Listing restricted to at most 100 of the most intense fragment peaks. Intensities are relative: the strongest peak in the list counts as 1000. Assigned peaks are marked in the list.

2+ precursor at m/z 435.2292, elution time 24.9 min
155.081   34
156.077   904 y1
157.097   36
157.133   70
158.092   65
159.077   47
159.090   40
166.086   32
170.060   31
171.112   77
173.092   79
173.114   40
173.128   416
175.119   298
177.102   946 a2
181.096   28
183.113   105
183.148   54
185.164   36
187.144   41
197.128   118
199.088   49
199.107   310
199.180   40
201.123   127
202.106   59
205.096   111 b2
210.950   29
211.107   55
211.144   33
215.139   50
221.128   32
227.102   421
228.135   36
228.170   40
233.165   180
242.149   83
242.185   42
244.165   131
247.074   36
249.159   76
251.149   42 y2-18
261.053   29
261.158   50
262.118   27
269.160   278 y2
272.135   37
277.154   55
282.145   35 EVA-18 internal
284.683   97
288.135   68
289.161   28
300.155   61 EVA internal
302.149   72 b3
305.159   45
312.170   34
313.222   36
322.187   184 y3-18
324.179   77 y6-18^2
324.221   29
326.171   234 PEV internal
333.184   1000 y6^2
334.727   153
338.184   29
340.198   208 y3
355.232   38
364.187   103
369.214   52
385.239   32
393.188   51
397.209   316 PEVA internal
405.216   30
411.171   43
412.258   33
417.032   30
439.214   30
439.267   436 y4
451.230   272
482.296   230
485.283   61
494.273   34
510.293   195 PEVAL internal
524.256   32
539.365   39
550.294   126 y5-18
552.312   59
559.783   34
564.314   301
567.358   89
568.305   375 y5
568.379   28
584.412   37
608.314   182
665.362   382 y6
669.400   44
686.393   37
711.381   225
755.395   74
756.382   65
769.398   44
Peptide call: GFPEVALH
Conf.: 0.99
Elemental formula: C41H60N10O11
Explained intensity: 48%
Bonds covered: 6 of 7
Precursor neutral mass: 868.444 Da
Order not fixed by the main ion series: G1-F2

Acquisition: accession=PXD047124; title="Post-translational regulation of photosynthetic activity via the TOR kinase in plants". Organism: Nicotiana benthamiana. Agroinfiltrated leaves; biotin-labelled proteins enriched on streptavidin beads, or GFP-fusions immunoprecipitated with anti-GFP nanobody beads; on-bead or S-trap trypsin digestion; C18 nanoLC, Q Exactive Plus positive mode, top-10 DDA. Digestion was done with trypsin. The technique used to fragment the peptides was HCD.